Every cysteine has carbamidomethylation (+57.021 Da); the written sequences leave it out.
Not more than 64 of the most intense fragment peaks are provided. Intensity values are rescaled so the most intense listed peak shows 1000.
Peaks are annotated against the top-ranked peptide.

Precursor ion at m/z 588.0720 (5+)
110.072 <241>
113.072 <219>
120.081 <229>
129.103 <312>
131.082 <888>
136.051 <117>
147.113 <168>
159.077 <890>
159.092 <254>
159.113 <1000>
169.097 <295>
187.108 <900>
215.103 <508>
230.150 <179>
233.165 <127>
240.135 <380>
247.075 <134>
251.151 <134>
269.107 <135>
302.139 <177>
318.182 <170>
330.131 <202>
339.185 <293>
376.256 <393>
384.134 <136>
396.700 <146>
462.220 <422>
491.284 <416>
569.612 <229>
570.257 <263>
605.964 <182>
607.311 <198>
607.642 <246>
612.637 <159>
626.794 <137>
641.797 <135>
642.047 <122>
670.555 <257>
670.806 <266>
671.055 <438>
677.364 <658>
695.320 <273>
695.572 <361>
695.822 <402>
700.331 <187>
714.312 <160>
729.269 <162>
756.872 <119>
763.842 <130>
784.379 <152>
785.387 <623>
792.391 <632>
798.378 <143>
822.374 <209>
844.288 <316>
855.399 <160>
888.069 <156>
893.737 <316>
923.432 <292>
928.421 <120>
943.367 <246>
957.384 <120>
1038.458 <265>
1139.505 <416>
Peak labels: 147.113: y1 +K | 376.256: y3 +TK | 491.284: y4 +D | 677.364: y5 +W | 339.185: y5^2 | 792.391: y6 +D | 396.700: y6^2 | 923.432: y7 +M | 462.220: y7^2 | 1038.458: y8 +D | 1139.505: y9 +T | 570.257: y9^2 | 626.794: y10^2 +I | 700.331: y11^2 +F | 756.872: y12^2 +L | 785.387: y13^2 +G | 569.612: y14^3 +H | 607.311: y15^3 +L | 822.374: y20^3 | 855.399: y21^3 +V | 893.737: y22^3 +D | 159.077: b2 +AS | 129.103: y1-H2O | 240.135: b3-H2O | 131.082: a2 | 230.150: a3 | 159.113: int SV-CO | 169.097: int SV-H2O | 187.108: int SV | 215.103: int VD | 247.075: int DM | 251.151: int LH | 269.107: int MH | 318.182: int GLF | 330.131: int DVD | 384.134: int DMH | 110.072: immonium H | 120.081: immonium F | 159.092: immonium W | 607.642: y15^3 M+1
Top candidate: ASVDVDMHM[+15.9949]DLHGLFITDMDWDTKK (weak) or ASVDVDM[+15.9949]HMDLHGLFITDMDWDTKK (weak)
Taxon: Homo sapiens | Measured neutral mass: 2935.324 Da

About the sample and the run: Sample organism: Homo sapiens. Peptides were produced with trypsin as the protease. Fragmentation: HCD.